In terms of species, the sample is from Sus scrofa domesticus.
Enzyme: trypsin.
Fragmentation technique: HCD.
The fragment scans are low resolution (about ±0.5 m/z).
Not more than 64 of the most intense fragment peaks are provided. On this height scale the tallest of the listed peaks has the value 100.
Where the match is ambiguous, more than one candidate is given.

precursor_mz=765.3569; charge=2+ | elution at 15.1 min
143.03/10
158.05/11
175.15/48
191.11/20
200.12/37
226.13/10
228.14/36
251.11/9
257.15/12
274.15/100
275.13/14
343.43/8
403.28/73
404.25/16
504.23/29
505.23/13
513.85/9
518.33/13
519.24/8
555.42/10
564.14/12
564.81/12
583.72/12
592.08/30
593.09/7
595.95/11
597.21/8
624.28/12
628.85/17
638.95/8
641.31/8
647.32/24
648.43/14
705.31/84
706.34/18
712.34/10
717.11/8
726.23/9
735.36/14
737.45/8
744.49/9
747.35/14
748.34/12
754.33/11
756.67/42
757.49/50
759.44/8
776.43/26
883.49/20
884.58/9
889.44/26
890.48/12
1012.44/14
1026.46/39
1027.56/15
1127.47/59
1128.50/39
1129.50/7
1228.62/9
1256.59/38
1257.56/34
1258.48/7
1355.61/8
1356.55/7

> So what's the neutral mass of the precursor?
It is 1528.699 Da, since (m/z − 1.00728) × 2 gives that value.

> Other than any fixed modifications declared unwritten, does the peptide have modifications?
No, none.

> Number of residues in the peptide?
Peptide length = 12 residues.

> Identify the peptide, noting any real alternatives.
SMERHIEEDEVR
Match confidence: 99%

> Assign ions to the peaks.
158.05 -> y1-17, 175.15 -> y1, 191.11 -> a2, 257.15 -> y2-17, 274.15 -> y2, 403.28 -> y3, 404.25 -> y3+i, 504.23 -> b4, 505.23 -> b4+i, 513.85 -> y8^2, 518.33 -> y4, 592.08 -> y9^2, 624.28 -> b5-17, 628.85 -> b10^2, 641.31 -> b5, 647.32 -> y5, 737.45 -> b6-17, 754.33 -> b6, 756.67 -> precursor-18^2, 759.44 -> y6-17, 776.43 -> y6, 883.49 -> b7, 884.58 -> b7+i, 889.44 -> y7, 890.48 -> y7+i, 1012.44 -> b8, 1026.46 -> y8, 1027.56 -> y8+i, 1127.47 -> b9, 1128.50 -> b9+i, 1256.59 -> b10, 1257.56 -> b10+i, 1355.61 -> b11, 1356.55 -> b11+i

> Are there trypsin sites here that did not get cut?
Yes: after R4 (1 in all).

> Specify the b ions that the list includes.
b4, b5, b6, b7, b8, b9, b10 and b11.

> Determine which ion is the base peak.
The ion y2 gives the peak at m/z 274.15; it corresponds to the last 2 residues (VR), charge 1+.

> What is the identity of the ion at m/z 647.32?
The signal at m/z 647.32 is annotated y5: the last 5 residues (EDEVR), charge 1+.